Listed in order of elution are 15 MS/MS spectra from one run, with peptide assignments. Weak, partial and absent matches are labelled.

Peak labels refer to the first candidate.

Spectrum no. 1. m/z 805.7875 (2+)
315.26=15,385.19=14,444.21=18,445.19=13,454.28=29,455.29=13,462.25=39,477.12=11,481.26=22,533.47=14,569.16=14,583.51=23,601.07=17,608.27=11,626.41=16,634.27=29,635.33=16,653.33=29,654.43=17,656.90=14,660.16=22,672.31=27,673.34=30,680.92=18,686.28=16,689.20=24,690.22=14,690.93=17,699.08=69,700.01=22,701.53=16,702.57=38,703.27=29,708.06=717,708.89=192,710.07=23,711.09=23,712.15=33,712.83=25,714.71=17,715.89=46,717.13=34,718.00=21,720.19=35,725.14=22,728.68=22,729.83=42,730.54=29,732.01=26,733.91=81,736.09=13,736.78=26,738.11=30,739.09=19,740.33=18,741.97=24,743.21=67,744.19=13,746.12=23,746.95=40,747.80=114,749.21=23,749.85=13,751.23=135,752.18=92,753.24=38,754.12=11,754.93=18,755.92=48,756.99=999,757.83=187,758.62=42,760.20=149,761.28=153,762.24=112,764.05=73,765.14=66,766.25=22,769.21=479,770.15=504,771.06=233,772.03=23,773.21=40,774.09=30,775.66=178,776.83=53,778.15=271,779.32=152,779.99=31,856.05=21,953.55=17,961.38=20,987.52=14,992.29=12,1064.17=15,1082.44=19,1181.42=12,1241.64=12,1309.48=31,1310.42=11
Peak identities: 462.25 y4, 634.27 y6 +GD, 703.27 y7-H3PO4, 961.38 y9-H3PO4, 454.28 b4-H3PO4, 712.15 b6-H3PO4, 1309.48 b11-H3PO4, 653.33 a5, 756.99 parent-H3PO4(2+), 635.33 y6 13C, 1310.42 b11-H3PO4 13C
Sequences that fit: {"RVES(+79.97)EES(+79.97)GDEEGK": 0.70}

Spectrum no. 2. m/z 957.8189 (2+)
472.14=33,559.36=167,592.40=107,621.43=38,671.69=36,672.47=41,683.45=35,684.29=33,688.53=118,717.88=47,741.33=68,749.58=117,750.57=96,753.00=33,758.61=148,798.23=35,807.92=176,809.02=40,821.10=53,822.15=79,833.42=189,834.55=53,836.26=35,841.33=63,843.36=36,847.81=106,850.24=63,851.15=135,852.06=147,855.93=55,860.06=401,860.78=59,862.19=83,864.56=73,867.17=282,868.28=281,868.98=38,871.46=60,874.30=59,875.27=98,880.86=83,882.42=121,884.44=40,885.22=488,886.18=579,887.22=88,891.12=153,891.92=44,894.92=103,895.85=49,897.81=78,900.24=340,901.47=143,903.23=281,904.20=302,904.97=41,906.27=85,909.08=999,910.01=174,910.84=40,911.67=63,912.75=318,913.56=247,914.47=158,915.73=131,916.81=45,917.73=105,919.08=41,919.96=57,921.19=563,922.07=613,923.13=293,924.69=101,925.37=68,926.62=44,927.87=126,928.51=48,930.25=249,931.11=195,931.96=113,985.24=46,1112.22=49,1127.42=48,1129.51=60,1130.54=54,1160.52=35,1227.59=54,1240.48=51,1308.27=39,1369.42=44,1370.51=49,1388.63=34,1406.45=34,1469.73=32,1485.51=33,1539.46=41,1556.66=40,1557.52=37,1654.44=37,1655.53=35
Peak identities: 592.40 y5, 874.30 y7 +S(+79.97)D, 1485.51 y12, 559.36 b5, 1539.46 b13, 1654.44 b14 +D, 833.42 y8-H3PO4, 1129.51 y10-H3PO4, 847.81 y14-H2O(2+), 886.18 b8-H3PO4, 1406.45 b12-H2O, 1556.66 b14-H3PO4, 909.08 parent-H3PO4(2+), 834.55 y8-H3PO4 13C, 887.22 b8-H3PO4 13C, 1130.54 y10-H3PO4 13C, 1557.52 b14-H3PO4 13C, 1655.53 b14 13C
Sequences that fit: {"SDVQEES(+79.97)EGS(+79.97)DTDDNK": 0.40, "SDVQEES(+79.97)EGSDT(+79.97)DDNK": 0.10}
The site of the modification is ambiguous.

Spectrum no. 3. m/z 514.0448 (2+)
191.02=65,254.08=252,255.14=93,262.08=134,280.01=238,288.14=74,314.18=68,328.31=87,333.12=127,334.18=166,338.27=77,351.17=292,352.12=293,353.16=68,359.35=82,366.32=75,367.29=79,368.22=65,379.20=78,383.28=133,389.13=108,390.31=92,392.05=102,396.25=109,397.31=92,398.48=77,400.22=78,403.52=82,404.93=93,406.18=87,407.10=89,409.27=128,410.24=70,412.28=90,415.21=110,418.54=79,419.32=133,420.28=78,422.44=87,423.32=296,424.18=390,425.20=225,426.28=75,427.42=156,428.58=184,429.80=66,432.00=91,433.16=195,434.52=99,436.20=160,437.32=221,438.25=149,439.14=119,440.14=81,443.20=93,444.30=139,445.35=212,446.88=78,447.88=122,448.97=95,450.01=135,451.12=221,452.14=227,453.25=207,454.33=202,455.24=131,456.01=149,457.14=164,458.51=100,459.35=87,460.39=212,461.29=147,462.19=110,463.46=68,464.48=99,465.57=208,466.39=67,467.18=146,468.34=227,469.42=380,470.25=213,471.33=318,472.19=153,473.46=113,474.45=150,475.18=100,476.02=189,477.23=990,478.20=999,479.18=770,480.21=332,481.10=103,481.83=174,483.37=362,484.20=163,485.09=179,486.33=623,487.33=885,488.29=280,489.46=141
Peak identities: none made
Sequences that fit: no peptide assigned

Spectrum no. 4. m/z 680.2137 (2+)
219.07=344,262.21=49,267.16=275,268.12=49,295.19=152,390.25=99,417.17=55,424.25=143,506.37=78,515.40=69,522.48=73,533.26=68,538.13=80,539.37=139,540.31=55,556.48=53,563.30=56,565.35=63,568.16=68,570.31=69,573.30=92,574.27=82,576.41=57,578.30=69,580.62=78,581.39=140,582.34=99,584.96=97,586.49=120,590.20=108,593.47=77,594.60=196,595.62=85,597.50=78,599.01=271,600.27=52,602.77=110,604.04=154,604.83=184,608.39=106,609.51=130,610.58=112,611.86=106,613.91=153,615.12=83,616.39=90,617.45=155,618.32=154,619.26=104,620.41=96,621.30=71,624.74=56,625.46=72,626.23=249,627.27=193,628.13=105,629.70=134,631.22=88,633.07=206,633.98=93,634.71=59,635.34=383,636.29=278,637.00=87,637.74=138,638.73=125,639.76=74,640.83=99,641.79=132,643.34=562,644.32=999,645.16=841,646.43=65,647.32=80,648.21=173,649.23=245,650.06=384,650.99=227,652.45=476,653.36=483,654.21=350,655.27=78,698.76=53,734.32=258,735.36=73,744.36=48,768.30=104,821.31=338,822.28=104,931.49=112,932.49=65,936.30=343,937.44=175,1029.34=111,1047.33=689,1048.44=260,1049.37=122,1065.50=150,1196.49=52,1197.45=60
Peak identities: 390.25 y2 +Y(+79.97)K, 633.07 y3 +Y(+79.97), 734.32 y4 +T, 821.31 y5 +S, 936.30 y6 +D, 533.26 y7(2+) +E, 1196.49 y8 +M, 295.19 b2 +YM, 424.25 b3 +E, 626.23 b5 +DS, 267.16 a2, 633.98 y3 13C, 735.36 y4 13C, 822.28 y5 13C, 937.44 y6 13C
Sequences that fit: {"YMEDSTY(+79.97)Y(+79.97)K": 0.98}

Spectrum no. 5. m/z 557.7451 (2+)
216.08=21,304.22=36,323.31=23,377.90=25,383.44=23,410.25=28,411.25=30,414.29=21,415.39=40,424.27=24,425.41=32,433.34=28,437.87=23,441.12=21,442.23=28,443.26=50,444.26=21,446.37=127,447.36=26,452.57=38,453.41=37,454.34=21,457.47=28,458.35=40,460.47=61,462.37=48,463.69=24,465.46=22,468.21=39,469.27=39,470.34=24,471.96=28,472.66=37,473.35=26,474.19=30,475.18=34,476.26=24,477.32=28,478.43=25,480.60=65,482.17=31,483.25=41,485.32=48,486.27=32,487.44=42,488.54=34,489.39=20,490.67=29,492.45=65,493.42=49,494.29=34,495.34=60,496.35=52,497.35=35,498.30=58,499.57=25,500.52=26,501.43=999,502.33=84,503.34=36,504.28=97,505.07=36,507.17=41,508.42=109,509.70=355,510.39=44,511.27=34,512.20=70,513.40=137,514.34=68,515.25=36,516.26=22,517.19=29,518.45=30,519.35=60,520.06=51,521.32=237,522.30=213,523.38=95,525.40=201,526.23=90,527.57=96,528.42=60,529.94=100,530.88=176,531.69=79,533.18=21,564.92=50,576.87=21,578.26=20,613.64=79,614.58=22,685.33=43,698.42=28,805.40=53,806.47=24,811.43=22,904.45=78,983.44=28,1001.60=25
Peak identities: none made
Sequences that fit: not identified

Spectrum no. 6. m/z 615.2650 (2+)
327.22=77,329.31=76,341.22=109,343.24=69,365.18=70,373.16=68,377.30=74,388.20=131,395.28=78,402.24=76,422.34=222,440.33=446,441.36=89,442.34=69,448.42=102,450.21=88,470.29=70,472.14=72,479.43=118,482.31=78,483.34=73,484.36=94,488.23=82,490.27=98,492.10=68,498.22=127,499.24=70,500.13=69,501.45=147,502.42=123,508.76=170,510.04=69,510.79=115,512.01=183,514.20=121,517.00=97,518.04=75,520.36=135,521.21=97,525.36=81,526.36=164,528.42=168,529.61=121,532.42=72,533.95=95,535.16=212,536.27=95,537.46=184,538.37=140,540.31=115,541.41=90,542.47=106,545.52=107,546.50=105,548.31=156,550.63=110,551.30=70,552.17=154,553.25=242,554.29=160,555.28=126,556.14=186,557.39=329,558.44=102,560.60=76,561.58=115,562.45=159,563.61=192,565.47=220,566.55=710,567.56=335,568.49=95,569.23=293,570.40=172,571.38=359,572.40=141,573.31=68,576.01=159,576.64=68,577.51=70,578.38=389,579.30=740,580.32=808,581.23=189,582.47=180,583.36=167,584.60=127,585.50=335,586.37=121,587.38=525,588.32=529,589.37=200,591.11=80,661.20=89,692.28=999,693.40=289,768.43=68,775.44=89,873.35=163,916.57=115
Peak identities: 498.22 y4, 692.28 y6 +PP, 873.35 y7 +T(+79.97), 440.33 b5-H3PO4, 329.31 a4, 566.55 parent-H3PO4(2+), 441.36 b5-H3PO4 13C, 693.40 y6 13C
Sequences that fit: {"VGSLT(+79.97)PPSS(+79.97)PK": 0.30, "VGS(+79.97)LTPPSS(+79.97)PK": 0.05, "VGSLT(+79.97)PPS(+79.97)SPK": 0.05}
The site of the modification is ambiguous.

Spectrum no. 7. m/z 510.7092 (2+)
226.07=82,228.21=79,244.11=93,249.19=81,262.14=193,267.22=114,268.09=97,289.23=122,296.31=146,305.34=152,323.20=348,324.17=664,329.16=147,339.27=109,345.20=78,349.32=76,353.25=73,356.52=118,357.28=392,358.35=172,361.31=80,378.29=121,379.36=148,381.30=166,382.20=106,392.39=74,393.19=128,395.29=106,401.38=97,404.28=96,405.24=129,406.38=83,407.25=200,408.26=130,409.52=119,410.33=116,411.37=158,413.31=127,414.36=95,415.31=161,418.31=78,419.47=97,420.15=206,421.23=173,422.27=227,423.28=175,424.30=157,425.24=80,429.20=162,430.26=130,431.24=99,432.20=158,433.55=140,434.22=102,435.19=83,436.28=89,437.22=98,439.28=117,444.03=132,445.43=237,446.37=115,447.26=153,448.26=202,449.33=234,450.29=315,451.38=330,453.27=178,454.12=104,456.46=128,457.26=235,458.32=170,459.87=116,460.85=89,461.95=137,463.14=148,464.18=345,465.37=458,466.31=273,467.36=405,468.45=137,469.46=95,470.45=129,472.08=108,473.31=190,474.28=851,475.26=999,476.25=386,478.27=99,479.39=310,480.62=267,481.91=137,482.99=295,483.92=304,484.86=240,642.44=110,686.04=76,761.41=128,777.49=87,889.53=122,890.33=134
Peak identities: 407.25 y3 +M(+15.99)QI, 777.49 y6 +LEQ, 357.28 b2 +Y(+79.97)L, 761.41 b5 +EQM(+15.99), 329.16 a2
Sequences that fit: {"Y(+79.97)LEQM(+15.99)QI": 0.35, "GGY(+79.97)GGKMGGR with an M+1 precursor": 0.15}
Different peptides fit this precursor.

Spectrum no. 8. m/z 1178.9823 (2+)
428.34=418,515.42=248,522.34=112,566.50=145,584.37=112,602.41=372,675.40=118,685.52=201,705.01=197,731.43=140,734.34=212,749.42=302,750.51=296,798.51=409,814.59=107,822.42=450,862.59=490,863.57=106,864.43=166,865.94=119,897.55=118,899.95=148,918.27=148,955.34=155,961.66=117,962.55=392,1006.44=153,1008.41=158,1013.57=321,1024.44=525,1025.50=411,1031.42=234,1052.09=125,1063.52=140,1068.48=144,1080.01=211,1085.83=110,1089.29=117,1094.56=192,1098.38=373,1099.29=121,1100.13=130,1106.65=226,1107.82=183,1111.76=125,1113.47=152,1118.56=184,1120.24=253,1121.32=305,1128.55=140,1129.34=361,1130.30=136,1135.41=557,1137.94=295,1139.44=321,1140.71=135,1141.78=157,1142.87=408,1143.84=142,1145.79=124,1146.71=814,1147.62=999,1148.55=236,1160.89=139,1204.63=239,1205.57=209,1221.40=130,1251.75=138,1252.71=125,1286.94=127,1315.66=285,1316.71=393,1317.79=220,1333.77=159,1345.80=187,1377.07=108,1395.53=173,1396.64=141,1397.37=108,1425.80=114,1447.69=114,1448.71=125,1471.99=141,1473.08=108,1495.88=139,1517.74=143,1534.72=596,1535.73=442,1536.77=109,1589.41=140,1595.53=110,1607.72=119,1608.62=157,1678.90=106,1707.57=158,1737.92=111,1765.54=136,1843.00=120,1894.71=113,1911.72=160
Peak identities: 428.34 y4, 515.42 y5 +S, 602.41 y6 +S, 749.42 y7 +M[+15.9949], 862.59 y8 +L, 961.66 y9 +V, 1204.63 y10 +Y[+79.9663], 1447.69 y12 +DQ, 1534.72 y13 +S, 1013.57 y18(2+), 1608.62 b14, 584.37 y6-H2O, 731.43 y7-H2O, 1315.66 y11-NH3, 1517.74 y13-NH3, 1135.41 b11-H2O, 1911.72 b17-H2O, 863.57 y8 13C, 1205.57 y10 13C, 1448.71 y12 13C, 1535.73 y13 13C
Sequences that fit: {"APYTC[+58.0055]GGDSDQY[+79.9663]VLM[+15.9949]SSPVGR": 0.90}

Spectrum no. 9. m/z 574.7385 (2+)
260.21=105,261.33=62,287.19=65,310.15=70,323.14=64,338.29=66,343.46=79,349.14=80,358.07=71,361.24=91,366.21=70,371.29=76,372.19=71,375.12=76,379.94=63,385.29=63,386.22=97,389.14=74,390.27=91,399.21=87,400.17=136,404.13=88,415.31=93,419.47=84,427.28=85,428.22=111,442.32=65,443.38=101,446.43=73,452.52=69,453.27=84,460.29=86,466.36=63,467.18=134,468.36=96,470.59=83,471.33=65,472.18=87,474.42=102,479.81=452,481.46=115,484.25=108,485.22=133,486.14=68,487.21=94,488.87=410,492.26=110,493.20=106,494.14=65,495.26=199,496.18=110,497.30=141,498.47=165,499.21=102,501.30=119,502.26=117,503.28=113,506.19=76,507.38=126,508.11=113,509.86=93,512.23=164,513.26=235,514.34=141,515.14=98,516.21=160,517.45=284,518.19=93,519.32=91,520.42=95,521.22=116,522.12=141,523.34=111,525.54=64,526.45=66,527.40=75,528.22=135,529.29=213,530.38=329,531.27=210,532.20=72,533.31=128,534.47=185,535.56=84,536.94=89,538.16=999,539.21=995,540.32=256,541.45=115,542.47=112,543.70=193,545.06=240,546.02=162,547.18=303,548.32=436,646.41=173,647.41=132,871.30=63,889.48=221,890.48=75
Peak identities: 389.14 y3 +EIK, 646.41 y5 +AW, 488.87 y7(2+) +SY(+79.97), 371.29 y3-H2O, 485.22 b4-H2O, 260.21 y2 or b3, 889.48 y6 or b7
Sequences that fit: {"DGSY(+79.97)AWEIK": 0.50, "DGS(+79.97)YAWEIK": 0.05, "QMY(+79.97)EEQIK": 0.05}

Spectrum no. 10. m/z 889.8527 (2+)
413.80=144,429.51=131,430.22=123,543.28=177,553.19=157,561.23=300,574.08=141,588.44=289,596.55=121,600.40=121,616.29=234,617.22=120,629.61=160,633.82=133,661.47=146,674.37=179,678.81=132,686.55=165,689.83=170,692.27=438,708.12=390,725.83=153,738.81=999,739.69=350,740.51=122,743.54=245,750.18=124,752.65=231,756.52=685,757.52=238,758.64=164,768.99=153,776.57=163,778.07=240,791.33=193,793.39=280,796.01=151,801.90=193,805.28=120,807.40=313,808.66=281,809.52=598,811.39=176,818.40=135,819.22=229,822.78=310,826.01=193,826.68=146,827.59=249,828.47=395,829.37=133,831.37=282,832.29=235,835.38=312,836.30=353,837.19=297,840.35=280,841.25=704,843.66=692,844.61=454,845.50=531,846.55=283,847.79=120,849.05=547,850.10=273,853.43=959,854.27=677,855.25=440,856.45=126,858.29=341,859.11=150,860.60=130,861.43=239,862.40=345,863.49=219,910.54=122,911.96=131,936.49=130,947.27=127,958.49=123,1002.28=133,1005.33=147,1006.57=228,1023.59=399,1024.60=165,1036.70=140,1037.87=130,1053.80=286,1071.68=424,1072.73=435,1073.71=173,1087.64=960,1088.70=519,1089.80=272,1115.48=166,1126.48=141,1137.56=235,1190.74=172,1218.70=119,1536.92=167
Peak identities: 588.44 y6, 756.52 y8 +PA, 843.66 y9 +S, 1087.64 y11 +PM(+15.99), 1218.70 y12 +M, 561.23 b4, 692.27 b5 +M, 936.49 b7 +PM(+15.99), 543.28 b4-H2O, 1005.33 b8-H2O, 757.52 y8 13C, 844.61 y9 13C, 1088.70 y11 13C
Sequences that fit: {"SDDY(+79.97)MPM(+15.99)SPASVSAPK": 0.90}

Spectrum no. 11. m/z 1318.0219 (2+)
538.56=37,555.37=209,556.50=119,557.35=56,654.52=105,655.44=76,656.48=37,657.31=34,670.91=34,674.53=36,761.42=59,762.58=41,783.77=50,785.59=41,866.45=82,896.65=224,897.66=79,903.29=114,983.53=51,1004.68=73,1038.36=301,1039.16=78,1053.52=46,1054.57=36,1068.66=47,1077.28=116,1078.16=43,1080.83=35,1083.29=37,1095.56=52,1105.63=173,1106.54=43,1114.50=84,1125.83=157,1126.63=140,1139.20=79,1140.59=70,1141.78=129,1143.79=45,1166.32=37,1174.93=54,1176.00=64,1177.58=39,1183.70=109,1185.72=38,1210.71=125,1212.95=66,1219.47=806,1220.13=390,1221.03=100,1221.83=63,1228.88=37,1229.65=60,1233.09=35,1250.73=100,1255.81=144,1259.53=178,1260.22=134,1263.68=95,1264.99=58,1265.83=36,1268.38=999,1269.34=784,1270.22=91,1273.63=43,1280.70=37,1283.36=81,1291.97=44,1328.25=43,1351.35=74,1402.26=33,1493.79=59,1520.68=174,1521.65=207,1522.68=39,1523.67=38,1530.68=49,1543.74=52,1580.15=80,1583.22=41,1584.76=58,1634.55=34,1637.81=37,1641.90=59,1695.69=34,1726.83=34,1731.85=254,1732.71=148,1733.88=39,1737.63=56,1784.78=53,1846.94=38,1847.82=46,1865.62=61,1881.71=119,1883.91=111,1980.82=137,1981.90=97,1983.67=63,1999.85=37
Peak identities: 674.53 y6, 761.42 y7 +S, 1105.63 y9 +TY[+79.9663], 1263.68 y11 +SA, 1521.65 y13 +PC[+58.0055], 1038.36 y18(2+), 903.29 b8, 1114.50 b10 +PN, 1530.68 b14, 1106.54 y9 13C, 1522.68 y13 13C
Sequences that fit: {"EDISDPMDPNPC[+58.0055]SATY[+79.9663]SNLGQSR": 0.45, "EDISDPMDPNPC[+58.0055]SATYSNLGQS[+79.9663]R": 0.20, "EDISDPMDPNPC[+58.0055]SATYS[+79.9663]NLGQSR": 0.15, "EDISDPMDPNPC[+58.0055]SAT[+79.9663]YSNLGQSR": 0.10}
The site of the modification is ambiguous.

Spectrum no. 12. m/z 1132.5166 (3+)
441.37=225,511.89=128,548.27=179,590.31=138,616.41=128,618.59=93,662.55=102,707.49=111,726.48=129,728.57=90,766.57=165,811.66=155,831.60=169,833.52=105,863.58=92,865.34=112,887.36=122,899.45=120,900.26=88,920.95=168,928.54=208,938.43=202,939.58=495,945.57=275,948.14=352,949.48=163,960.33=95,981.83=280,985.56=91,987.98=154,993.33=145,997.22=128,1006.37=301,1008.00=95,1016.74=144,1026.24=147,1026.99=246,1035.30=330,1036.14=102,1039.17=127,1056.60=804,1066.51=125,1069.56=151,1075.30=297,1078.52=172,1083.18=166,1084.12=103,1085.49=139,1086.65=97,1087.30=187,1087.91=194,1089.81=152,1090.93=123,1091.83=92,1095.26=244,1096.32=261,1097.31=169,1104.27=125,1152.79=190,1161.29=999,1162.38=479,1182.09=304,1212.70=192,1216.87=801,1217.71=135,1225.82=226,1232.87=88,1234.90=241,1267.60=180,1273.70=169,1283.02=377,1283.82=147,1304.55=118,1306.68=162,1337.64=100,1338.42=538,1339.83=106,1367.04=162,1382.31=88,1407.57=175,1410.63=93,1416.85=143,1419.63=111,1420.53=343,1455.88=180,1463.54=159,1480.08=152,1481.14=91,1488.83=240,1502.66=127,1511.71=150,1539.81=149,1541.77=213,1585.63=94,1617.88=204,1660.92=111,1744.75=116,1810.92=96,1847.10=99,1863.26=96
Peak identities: 863.58 y8, 1087.91 y19(2+), 1161.29 y20(2+) +F, 1075.30 b9, 662.55 b11(2+) +FT, 1182.09 b19(2+), 590.31 y5-NH3, 1273.70 y12-H2O, 728.57 b13-H3PO4(2+), 1419.63 b25-H3PO4(2+), 1420.53 y24(2+) or b12-H2O
Sequences that fit: {"MAT[+79.9663]TATC[+58.0055]TRFTDDYQLFEELGKGAFSVVR": 0.25, "MATT[+79.9663]ATC[+58.0055]TRFTDDYQLFEELGKGAFSVVR": 0.20}
The site of the modification is ambiguous.

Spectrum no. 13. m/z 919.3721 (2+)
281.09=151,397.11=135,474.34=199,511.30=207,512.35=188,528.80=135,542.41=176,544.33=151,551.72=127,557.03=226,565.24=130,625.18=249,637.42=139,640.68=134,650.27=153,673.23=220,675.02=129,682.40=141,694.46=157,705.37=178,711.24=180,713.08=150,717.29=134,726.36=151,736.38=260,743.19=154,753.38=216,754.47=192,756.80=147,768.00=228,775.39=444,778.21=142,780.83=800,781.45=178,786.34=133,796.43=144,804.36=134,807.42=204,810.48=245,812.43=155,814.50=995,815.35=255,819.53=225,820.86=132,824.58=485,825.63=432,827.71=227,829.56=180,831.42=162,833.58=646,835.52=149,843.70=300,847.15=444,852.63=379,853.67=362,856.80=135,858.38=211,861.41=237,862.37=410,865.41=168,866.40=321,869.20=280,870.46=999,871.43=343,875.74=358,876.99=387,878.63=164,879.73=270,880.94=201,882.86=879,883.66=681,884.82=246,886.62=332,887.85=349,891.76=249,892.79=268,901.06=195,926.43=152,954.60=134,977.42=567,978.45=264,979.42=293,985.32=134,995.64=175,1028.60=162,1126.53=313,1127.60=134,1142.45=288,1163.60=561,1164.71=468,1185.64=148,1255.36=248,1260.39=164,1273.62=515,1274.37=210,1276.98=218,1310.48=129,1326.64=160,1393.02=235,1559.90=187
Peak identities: 474.34 y4, 717.29 y5 +Y(+79.97), 814.50 y6 +P, 995.64 y7 +T(+79.97), 1126.53 y8 +M, 1273.62 y9 +M(+15.99), 637.42 y9(2+), 833.58 y13(2+), 869.20 y14(2+) +A, 565.24 b6, 1028.60 y8-H3PO4, 694.46 b7-H2O, 926.43 b9-H3PO4, 870.46 parent-H3PO4(2+), 815.35 y6 13C, 1127.60 y8 13C
Sequences that fit: {"TAGTSFM(+15.99)MT(+79.97)PY(+79.97)VVTR": 0.80, "TAGTSFMM(+15.99)T(+79.97)PY(+79.97)VVTR": 0.15}
The site of the modification is ambiguous.

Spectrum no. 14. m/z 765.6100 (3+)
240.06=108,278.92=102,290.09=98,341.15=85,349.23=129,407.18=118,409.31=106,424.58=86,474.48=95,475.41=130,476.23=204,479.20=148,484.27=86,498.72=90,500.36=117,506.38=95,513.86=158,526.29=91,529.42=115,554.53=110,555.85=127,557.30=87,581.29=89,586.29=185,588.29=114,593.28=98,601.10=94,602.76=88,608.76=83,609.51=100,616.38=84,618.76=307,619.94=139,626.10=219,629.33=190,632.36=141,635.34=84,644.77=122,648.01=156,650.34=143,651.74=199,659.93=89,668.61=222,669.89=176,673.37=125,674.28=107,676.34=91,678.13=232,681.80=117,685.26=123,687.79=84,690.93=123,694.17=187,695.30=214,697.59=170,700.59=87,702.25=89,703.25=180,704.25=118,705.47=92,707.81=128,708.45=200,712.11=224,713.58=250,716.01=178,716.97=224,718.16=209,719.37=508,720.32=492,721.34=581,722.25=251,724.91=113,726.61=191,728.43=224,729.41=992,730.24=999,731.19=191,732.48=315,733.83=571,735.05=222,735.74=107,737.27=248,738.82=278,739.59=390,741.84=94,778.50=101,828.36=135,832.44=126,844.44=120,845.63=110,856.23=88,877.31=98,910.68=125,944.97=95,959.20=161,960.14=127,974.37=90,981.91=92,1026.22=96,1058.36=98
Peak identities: 476.23 y4, 719.37 y5 +Y[+79.9663], 832.44 y6 +L, 290.09 b3 +DSS, 828.36 b7, 959.20 b8 +M, 1058.36 b9 +V, 651.74 b11(2+) +ED, 732.48 b12(2+) +C[+58.0055], 730.24 b7-H3PO4, 739.59 b13-H3PO4(2+), 731.19 b7-H3PO4 13C
Sequences that fit: {"DSSS[+79.9663]QENMVEDC[+58.0055]LY[+79.9663]ETVK": 0.40, "DSS[+79.9663]SQENMVEDC[+58.0055]LY[+79.9663]ETVK": 0.20, "DS[+79.9663]SSQENMVEDC[+58.0055]LY[+79.9663]ETVK": 0.20, "DSSS[+79.9663]QENMVEDC[+58.0055]LYET[+79.9663]VK": 0.05}
The site of the modification is ambiguous.

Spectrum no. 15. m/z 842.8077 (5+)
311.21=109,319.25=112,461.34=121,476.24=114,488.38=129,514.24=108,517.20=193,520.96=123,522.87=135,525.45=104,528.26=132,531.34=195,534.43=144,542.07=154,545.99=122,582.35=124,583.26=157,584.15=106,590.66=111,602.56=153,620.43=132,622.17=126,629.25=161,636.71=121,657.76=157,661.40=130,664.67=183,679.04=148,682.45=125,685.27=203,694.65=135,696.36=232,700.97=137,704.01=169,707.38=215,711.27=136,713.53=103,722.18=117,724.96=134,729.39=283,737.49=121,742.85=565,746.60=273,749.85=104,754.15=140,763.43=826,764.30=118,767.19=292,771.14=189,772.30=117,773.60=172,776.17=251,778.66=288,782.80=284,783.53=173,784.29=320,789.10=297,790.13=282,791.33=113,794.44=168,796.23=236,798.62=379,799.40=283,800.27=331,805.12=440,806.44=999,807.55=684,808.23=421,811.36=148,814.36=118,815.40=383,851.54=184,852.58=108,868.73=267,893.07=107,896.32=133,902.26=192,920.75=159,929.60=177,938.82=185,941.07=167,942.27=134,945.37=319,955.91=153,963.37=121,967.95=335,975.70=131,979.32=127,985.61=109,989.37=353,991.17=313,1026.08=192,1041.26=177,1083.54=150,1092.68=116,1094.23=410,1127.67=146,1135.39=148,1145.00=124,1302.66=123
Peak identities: none made
Sequences that fit: no reliable match

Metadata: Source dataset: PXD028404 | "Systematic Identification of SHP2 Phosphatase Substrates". Sample source (organism): Homo sapiens. Conditions of this sample: strain: HEK293 SHP2 knockout; material: cells; genotype: wild-type SHP2; treatment: EGF; extract: global, PT66 phosphotyrosine antibody and PolyMAC enrichment. Protein cleavage by trypsin. Peptides were fragmented with CID and the spectra were recorded on LTQ Orbitrap Velos. Fragment m/z values are accurate only to about 0.5.